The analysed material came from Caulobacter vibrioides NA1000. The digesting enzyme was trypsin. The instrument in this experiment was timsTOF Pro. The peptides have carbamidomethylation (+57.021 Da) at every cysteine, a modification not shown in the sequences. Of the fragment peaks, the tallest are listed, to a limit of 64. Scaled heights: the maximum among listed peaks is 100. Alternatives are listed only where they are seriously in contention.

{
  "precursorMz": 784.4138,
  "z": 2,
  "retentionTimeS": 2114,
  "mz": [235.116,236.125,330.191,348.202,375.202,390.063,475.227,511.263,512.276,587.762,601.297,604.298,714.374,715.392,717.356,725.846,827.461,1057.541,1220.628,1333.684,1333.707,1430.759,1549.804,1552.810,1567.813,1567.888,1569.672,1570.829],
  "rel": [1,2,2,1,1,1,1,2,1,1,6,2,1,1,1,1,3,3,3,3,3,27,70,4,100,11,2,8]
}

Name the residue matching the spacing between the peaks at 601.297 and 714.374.
The gap equals 113.077 and corresponds to leucine or isoleucine (L/I), which has a residue mass of 113.084.

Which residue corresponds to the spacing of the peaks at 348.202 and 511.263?
The distance between the peaks is 163.061, which fits the residue mass of tyrosine (Y), 163.063.

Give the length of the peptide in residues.
13 residues.

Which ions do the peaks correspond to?
p 1567.813
y(12) 1430.759
y(5) 601.297
y(7) 827.461
y(11) 1333.707
y(10) 1220.628
y(9) 1057.541
int PIYTE 604.298
b(4) 511.263
b(3)-H2O 330.191
b(2) 235.116
y(3) 375.202
y(6) 714.374
b(3) 348.202

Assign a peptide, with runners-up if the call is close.
HPIYTELLPEEAR
Confidence in the match: 99%
Not ruled out: none found

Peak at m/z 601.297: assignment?
The peak at m/z 601.297 is y(5): the last 5 residues (PEEAR), charge 1+.

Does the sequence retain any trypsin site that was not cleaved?
No missed cleavages.